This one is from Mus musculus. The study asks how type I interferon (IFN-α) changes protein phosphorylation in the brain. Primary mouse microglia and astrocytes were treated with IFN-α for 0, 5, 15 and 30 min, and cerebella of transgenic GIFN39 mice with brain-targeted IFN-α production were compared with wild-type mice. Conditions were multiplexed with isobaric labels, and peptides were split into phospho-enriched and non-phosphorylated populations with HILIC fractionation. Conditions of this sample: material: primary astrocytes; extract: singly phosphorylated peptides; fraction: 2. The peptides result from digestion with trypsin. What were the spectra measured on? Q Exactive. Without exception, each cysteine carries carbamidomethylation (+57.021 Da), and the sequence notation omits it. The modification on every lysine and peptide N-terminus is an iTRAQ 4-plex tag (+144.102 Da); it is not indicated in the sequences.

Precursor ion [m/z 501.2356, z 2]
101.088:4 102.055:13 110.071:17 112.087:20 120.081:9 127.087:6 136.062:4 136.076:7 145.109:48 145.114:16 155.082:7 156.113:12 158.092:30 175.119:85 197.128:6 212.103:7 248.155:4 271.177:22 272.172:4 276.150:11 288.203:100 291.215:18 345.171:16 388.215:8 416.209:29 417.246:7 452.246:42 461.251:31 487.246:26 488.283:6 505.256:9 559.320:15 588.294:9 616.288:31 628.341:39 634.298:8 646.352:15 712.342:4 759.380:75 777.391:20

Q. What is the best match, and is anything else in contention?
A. MS[Phospho]AAELR
Estimated probability: 99%

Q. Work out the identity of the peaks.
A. imm E 102.055; imm R-NH3 112.087; tag ion 145.109; y1-NH3 158.092; y1 175.119; a1 248.155; y2-NH3 271.177; b1 276.150; y2 288.203; b2-H3PO4 345.171; b3-H3PO4 416.209; y3 417.246; p-H3PO4²⁺ 452.246; b4-H3PO4 487.246; y4 488.283; y5 559.320; b5-H3PO4 616.288; y6-H3PO4 628.341